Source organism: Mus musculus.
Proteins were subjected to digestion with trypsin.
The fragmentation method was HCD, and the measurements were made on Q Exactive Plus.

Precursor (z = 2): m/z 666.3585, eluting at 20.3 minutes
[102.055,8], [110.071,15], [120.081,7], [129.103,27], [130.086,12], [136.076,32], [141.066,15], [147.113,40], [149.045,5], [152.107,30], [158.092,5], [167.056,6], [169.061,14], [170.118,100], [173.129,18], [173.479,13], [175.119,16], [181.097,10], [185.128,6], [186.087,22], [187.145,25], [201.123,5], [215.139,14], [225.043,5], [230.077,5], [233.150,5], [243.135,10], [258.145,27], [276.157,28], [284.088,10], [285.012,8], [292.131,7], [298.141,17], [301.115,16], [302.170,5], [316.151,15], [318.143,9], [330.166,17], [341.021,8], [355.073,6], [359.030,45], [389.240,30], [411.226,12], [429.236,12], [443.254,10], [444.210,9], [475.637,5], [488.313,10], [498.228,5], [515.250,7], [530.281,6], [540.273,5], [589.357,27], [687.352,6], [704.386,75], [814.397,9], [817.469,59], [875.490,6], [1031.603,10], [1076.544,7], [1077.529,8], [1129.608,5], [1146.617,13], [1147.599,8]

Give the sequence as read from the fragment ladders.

For precursor m/z 666.3585 and charge 2+: neutral mass 1330.702 Da.

y ladder as read from the C-terminus, with water plus a proton (19.018) as the base:
y1 147.113: +128.095 = K
y2 276.157: +129.044 = E
y3 389.240: +113.083 = L/I
y4 488.313: +99.073 = V
y5 589.357: +101.044 = T
y6 704.386: +115.029 = D
y7 817.469: +113.083 = L/I
y? 1031.603: +214.134 = possibly L/I + T
Last y -> MH+ (whole peptide): 300.11 = possibly H + Y, or N + W

b ions read from the N-terminal end; the starting point is a proton (1.007):
b2 186.087: +185.080 = possibly A + N, or G + Q
b3 301.115: +115.028 = D
b? 515.250: +214.135 = possibly L/I + T

Reading, N- to C-terminus: (185.080 Da)D(214.135 Da)LDTVLEK (unresolved stretches are given as masses). Any L could be I.

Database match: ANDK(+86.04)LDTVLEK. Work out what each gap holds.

AN weighs 185.080, for the gap of 185.080.
K(+86.04) weighs 214.132, for the gap of 214.135.
Whole peptide: calculated 1330.698 Da, measured 1330.702.

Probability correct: 0.90
Marked peaks: 102.055 = imm(E) | 129.103 = y1-H2O | 130.086 = y1-NH3 | 147.113 = y1 | 158.092 = a2 | 169.061 = b2-NH3 | 173.129 = internal-TV-CO | 186.087 = b2 | 201.123 = internal-TV | 215.139 = internal-LE-CO | 230.077 = internal-ND | 243.135 = internal-LE | 258.145 = y2-H2O | 276.157 = y2 | 284.088 = b3-NH3 | 298.141 = internal-DTV-H2O | 301.115 = b3 | 302.170 = internal-DK(+86.04)-CO | 316.151 = internal-DTV | 330.166 = internal-DK(+86.04) | 389.240 = y3 | 429.236 = internal-LDTV | 443.254 = internal-DK(+86.04)L | 444.210 = internal-NDK(+86.04) | 488.313 = y4 | 515.250 = b4 | 589.357 = y5 | 687.352 = y6-NH3 | 704.386 = y6 | 817.469 = y7 | 1031.603 = y8 | 1129.608 = y9-NH3